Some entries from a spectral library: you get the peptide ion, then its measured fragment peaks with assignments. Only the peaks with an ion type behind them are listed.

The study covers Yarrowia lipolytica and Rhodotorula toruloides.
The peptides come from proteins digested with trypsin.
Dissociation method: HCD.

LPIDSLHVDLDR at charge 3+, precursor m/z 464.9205
	110.070 = 11 immonium H
	175.118 = 12 y1
	183.148 = 38 a2
	211.143 = 15 b2
	326.171 = 4 int. PID
	377.695 = 17 y6++
	403.230 = 10 y3
	427.226 = 100 y11+++
	434.236 = 5 y7++
	453.212 = 3 int. DSLH
	477.754 = 16 y8++
	518.257 = 20 y4
	535.268 = 92 y9++
	582.807 = 5 y10-H2O++
	591.810 = 63 y10++
	617.325 = 24 y5
	640.336 = 45 y11++
	663.346 = 3 int. PIDSLH
	754.384 = 13 y6
	867.465 = 4 y7
	954.502 = 6 y8
	1069.526 = 23 y9
Match probability: 0.99

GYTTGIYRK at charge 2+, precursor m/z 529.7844
	136.075 = 17 immonium Y
	147.112 = 8 y1
	185.091 = 8 int. TT-H2O
	193.096 = 100 a2
	203.102 = 7 int. TT
	221.091 = 36 b2
	304.128 = 13 b3-H2O
	318.695 = 5 y5++
	322.139 = 22 b3
	369.218 = 30 y6++
	405.176 = 19 b4-H2O
	410.736 = 25 y7-H2O++
	419.742 = 93 y7++
	466.276 = 24 y3
	480.204 = 5 b5
	501.267 = 13 y8++
	520.779 = 67 parent-H2O++
	521.272 = 10 parent-NH3++
	579.360 = 15 y4
	636.382 = 86 y5
	737.430 = 87 y6
	838.476 = 92 y7
Match probability: 0.99

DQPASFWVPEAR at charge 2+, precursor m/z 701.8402
	120.080 = 13 immonium F
	141.101 = 6 int. PA-CO
	159.091 = 21 immonium W
	169.096 = 12 int. PA
	175.118 = 7 y1
	226.082 = 8 b2-H2O
	227.066 = 11 b2-NH3
	238.118 = 6 int. PAS-H2O
	244.092 = 33 b2
	246.154 = 15 y2
	256.128 = 14 int. PAS
	341.146 = 7 b3
	375.202 = 8 y3
	472.251 = 55 y4
	571.313 = 36 y5
	580.298 = 100 y10++
	757.398 = 52 y6
	904.466 = 39 y7
	931.425 = 6 b8
	991.498 = 58 y8
	1062.537 = 21 y9
	1159.586 = 97 y10
Match probability: 0.99